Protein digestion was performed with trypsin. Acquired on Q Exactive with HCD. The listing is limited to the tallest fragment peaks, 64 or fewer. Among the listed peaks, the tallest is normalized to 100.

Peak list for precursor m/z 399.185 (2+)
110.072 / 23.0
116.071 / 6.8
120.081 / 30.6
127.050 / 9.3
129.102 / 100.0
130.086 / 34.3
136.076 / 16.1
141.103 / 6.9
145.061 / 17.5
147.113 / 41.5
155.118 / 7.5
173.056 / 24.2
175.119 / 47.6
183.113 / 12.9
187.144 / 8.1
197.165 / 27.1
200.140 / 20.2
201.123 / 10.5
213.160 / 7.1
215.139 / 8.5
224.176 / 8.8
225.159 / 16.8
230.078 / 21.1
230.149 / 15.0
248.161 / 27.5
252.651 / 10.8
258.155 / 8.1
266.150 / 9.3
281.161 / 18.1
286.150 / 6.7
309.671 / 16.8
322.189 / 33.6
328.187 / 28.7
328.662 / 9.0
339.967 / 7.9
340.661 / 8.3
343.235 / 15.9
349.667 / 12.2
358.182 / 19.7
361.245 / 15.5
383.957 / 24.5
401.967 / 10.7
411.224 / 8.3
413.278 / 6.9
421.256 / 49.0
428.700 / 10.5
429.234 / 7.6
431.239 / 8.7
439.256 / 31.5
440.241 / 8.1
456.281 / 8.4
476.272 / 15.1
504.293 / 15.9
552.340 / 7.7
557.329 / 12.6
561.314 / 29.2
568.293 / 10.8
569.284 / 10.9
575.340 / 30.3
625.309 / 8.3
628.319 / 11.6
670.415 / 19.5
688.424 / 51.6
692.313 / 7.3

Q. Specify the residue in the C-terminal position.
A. Arginine (R).

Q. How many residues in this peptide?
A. A total of 7 residues.

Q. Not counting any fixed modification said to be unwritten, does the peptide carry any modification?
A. Modified: yes (oxidation on M4).

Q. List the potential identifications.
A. DGGM(ox)VFR
Reliability: 0.99

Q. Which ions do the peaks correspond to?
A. 120.08 [immonium F], 145.06 [a2], 173.06 [b2], 175.12 [y1], 230.08 [b3], 322.19 [y2], 421.26 [y3], 504.29 [y4-CH4SO], 561.31 [y5-CH4SO], 568.29 [y4], 625.31 [y5]

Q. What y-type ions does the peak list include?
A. y1, y2, y3, y4 and y5.

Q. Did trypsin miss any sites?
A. Zero missed sites.

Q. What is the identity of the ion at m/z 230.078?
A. The identity of the m/z 230.078 peak is b3: the first 3 residues (DGG), charge 1+.

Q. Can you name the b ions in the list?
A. b2 and b3.